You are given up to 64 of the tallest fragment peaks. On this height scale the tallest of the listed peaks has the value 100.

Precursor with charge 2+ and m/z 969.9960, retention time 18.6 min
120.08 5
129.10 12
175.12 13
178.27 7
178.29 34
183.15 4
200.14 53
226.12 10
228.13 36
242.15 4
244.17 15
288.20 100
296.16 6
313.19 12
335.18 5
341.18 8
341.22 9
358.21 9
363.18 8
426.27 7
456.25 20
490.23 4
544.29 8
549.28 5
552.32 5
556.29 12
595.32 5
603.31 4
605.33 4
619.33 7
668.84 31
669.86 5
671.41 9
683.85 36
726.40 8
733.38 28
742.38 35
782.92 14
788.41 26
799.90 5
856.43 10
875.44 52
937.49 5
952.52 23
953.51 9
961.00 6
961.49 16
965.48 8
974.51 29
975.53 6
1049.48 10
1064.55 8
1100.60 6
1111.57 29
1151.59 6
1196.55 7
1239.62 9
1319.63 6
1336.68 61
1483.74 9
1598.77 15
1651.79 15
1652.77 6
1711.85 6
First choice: NILDFPQHVSPC[Carbamidomethyl]KDIR, confident
Mods: carbamidomethylation on C12 | Formula: C85H135N25O25S | Theoretical neutral mass: 1937.9782 Da | Precursor mass error: -0.4 ppm | Matched intensity: 66% | Backbone bonds with an ion: 11 of 15 | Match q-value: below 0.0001 | From protein: Thimet oligopeptidase (Thop1, Q8C1A5) | Location: 80-95 | Organism: Mus musculus | Observed mass: 1937.977 Da | Residues the ladder does not order: N1-I2, P11-D14
Ions assigned: y1 = 175.12 | y2 = 288.20 | y6 = 788.41 | y7 = 875.44 | y8 = 974.51 | y9 = 1111.57 | y9^2 = 556.29 | y10 = 1239.62 | y11 = 1336.68 | y11^2 = 668.84 | y12 = 1483.74 | y12^2 = 742.38 | y13 = 1598.77 | y14 = 1711.85 | y14^2 = 856.43 | b2 = 228.13 | b3 = 341.22 | b4 = 456.25 | b5 = 603.31 | b8 = 965.48 | b9 = 1064.55 | b10 = 1151.59 | b14 = 1651.79 | a2 = 200.14 | a8 = 937.49 | parent-H2O^2 = 961.00 | parent-NH3^2 = 961.49 | internal PQ = 226.12 | internal PQH = 363.18 | internal PQHVS = 549.28 | imm(F) = 120.08

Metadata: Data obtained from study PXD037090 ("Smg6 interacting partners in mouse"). The specimen is from Mus musculus. Sample conditions: material: chromatoid body from testis; genotype: control (Smg6 floxed, Ngn3-Cre negative); extract: DDX4 immunoprecipitation (chromatoid body isolation). The enzyme used for digestion was trypsin. Instrument: LTQ Orbitrap Elite; fragmentation: HCD.